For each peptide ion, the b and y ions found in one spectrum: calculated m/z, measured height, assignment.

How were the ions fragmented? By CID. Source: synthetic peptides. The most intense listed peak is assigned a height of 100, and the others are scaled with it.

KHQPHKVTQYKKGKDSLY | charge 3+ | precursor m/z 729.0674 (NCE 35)
266.1612	8	b2
394.2197	4	b3
542.8041	2	b9++
615.3299	2	y10++
624.3358	6	b10++
625.3192	2	y5
665.8537	6	y11++
682.3406	6	y6
688.3833	10	b11++
715.3879	2	y12++
752.4308	4	b12++
779.4354	4	y13++
810.4356	8	y7
844.9890	6	b14++
847.9648	10	y14++
855.4948	2	b7
896.4912	100	y15++
902.5024	8	b15++
938.5306	12	y8
946.0185	2	b16++
960.5205	15	y16++
1002.5605	4	b17++
1029.0499	29	y17++
1101.5939	2	y9

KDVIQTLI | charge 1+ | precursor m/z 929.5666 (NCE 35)
343.1976	3	b3
456.2816	11	b4
474.2922	2	y4
584.3402	11	b5
587.3763	2	y5
685.3879	15	b6
798.4720	100	b7

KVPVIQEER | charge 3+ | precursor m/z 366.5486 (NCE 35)
175.1190	4	y1
217.1057	3	y3++
228.1707	9	b2
269.1916	37	b5++
281.1350	44	y4++
304.1616	12	y2
325.2234	2	b3
333.2209	73	b6++
337.6770	20	y5++
387.2112	2	y6++
397.7422	10	b7++
424.2918	100	b4
433.2041	79	y3
435.7376	27	y7++
462.2635	2	b8++
537.3759	36	b5
561.2627	74	y4
665.4344	2	b6
674.3468	1	y5

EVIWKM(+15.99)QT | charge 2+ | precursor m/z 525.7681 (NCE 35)
229.1183	37	b2
248.1241	6	y2
342.2024	20	b3
355.1705	17	y5++
395.1595	17	y3
402.2097	11	b6++
411.7126	97	y6++
461.2468	11	y7++
466.2390	91	b7++
656.3766	6	b5
709.3338	100	y5
803.4120	17	b6
822.4178	49	y6
931.4706	17	b7

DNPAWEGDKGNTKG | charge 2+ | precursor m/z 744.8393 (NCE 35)
230.0771	4	b2
305.1819	2	y3
327.1299	5	b3
398.1670	13	b4
476.2463	6	y5
546.2595	5	y10++
581.7780	4	y11++
584.2463	16	b5
592.7520	20	b11++
604.3413	28	y6
630.3044	100	y12++
643.2758	3	b12++
687.3259	57	y13++
707.3233	4	b13++
713.2889	14	b6
719.3682	5	y7
770.3104	2	b7
776.3897	25	y8
885.3373	7	b8
905.4323	28	y9
1013.4323	2	b9
1070.4537	2	b10
1091.5116	29	y10
1162.5487	5	y11
1184.4967	6	b11
1259.6014	5	y12
1285.5443	6	b12

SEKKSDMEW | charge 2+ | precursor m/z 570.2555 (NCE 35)
205.0972	35	y1
217.0819	18	b2
334.1397	6	y2
345.1768	3	b3
403.6893	4	b7++
462.2182	71	y7++
465.1802	10	y3
468.2106	63	b8++
473.2718	10	b4
526.7395	3	y8++
667.2392	3	y5
675.3308	34	b6
795.3342	28	y6
806.3713	30	b7
923.4291	32	y7
935.4139	100	b8